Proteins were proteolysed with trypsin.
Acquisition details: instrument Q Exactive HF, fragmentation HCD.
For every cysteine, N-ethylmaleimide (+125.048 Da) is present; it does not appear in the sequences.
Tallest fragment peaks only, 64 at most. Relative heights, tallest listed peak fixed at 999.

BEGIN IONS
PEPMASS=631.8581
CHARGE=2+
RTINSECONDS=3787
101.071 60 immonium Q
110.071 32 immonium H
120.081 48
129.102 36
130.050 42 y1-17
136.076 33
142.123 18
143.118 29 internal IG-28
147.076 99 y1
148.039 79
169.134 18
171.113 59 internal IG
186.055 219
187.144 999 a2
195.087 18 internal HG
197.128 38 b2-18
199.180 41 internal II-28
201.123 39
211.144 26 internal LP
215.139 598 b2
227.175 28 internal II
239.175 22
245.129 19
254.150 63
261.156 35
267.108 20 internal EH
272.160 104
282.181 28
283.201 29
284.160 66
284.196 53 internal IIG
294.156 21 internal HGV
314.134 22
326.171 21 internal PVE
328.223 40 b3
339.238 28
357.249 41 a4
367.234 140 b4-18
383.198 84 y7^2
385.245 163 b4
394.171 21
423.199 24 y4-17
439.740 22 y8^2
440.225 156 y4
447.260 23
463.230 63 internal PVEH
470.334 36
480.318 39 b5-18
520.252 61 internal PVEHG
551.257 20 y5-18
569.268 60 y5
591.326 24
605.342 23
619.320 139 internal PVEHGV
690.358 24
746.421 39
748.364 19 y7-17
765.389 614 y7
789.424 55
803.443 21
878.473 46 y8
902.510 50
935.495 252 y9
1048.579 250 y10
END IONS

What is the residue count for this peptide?
Its length is 12 residues.

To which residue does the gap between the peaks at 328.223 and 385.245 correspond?
For a gap of 57.022, the match is glycine (G), with residue mass 57.021.

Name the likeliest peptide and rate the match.
#1 TIIGLPVEHGVQ | 99%